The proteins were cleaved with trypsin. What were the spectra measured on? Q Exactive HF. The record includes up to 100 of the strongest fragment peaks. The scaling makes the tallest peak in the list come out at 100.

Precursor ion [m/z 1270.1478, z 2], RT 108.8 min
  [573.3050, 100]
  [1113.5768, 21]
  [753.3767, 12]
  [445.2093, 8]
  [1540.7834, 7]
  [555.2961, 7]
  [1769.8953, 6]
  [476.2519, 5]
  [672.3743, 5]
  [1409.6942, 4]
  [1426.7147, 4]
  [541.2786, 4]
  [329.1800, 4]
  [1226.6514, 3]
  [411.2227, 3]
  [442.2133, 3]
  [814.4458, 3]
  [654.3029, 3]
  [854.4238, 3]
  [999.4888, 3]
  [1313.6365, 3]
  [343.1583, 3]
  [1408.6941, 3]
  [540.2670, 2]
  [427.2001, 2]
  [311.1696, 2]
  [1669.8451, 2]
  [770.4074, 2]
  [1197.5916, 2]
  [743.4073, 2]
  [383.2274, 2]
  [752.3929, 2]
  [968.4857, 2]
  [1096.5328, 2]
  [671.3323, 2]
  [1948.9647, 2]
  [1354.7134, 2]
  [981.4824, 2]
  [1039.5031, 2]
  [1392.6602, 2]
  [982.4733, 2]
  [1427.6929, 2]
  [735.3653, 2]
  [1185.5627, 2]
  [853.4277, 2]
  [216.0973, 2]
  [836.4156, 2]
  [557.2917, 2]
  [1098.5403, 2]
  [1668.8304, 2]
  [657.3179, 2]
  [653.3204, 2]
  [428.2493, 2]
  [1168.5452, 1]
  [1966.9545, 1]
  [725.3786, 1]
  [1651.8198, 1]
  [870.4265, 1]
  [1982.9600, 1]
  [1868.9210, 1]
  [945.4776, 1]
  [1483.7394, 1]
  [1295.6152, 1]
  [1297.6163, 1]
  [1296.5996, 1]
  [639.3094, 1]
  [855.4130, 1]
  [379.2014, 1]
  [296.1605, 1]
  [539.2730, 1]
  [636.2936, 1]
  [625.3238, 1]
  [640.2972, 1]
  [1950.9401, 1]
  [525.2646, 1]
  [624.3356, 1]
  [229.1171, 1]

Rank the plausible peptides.
QSIVENVTQGEQIPAMAAVPPTMK
Chance of being right: 99%
Other contenders: nothing close

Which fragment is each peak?
573.31 y5 | 1113.58 y11 | 753.38 b7-NH3 | 1540.78 y15 | 555.30 y5-H2O | 1769.90 y17 | 476.25 y4 | 672.37 y6 | 1409.69 b13-NH3 | 1426.71 b13 | 541.28 internal PAMAAV | 329.18 b3 | 1226.65 y12 | 411.22 b4-NH3 | 442.21 internal PAMAA | 814.45 y8 | 654.30 b6-NH3 | 854.42 b8-NH3 | 999.49 y10-NH3 | 1313.64 b12 | 343.16 internal VEN | 1408.69 b13-H2O | 540.27 b5-NH3 | 427.20 internal PPTM | 311.17 b3-H2O | 1669.85 y16 isotope | 770.41 b7 | 1197.59 y23-NH3^2 | 743.41 y7 | 752.39 b7-H2O | 1096.53 y11-NH3 | 671.33 b6 | 1948.96 b19-H2O | 1354.71 y13 | 981.48 b9-H2O | 1039.50 b10-NH3 | 982.47 b9-NH3 | 1185.56 b11 | 853.43 b8-H2O | 216.10 b2 | 557.29 b5 | 1668.83 y16 | 653.32 b6-H2O | 428.25 b4 | 1168.55 b11-NH3 | 1966.95 b19 | 1651.82 y16-NH3 | 945.48 y9 | 1483.74 y14 | 1295.62 b12-H2O | 1296.60 b12-NH3 | 379.20 y3 | 296.16 internal PPT | 539.27 b5-H2O | 229.12 internal VE

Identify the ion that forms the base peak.
The peak at m/z 573.3050 is the ion y5, which here means the last 5 residues (PPTMK), charge 1+.

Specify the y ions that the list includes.
y3, y4, y5, y6, y7, y8, y9, y11, y12, y13, y14, y15, y16 and y17.